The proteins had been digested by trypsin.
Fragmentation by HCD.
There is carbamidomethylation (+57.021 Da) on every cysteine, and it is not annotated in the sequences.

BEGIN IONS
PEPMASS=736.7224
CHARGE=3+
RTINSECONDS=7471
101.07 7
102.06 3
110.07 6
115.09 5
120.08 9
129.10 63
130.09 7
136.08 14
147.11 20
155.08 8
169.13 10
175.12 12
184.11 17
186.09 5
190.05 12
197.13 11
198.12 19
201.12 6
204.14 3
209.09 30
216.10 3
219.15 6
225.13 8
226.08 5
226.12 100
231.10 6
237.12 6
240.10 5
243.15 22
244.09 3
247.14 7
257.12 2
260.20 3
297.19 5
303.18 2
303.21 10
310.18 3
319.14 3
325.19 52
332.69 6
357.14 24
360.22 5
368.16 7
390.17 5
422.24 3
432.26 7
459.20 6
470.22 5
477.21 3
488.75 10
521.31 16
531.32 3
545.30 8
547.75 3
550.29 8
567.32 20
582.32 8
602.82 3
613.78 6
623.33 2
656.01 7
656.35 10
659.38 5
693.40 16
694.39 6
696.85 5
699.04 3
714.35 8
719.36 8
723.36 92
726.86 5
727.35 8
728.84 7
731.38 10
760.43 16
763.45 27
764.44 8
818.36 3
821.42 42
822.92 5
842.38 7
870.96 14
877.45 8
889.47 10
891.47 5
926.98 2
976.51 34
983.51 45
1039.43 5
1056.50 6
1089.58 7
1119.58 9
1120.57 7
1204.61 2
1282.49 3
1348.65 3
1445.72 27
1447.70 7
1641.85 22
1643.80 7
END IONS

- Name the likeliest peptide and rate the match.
  NKPQVPVPGSDISETQVERK
Probability: 0.99

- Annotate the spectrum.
  y1: 147.11
y2: 303.21
y3: 432.26
y4: 531.32
y5: 659.38
y6: 760.43
y7: 889.47
y8: 976.51
y8^2: 488.75
y9: 1089.58
y9^2: 545.30
y10: 1204.61
y12: 1348.65
y13: 1445.72
y13^2: 723.36
y15: 1641.85
y15^2: 821.42
y16^2: 870.96
y18^2: 983.51
y18^3: 656.01
b2: 243.15
b5: 567.32
b6^2: 332.69
b7: 763.45
b11: 1119.58
y1-H2O: 129.10
y1-NH3: 130.09
y13-H2O^2: 714.35
b2-H2O: 225.13
b2-NH3: 226.12
b5-NH3: 550.29
b8-NH3^2: 422.24
int. PG: 155.08
int. VP-CO: 169.13
int. VP: 197.13
int. IS: 201.12
int. ET: 231.10
int. PQV: 325.19
int. PGSD: 357.14
int. PGSDI: 470.22
int. PQVPV: 521.31
imm. Q: 101.07
imm. E: 102.06
y18^3 M+1: 656.35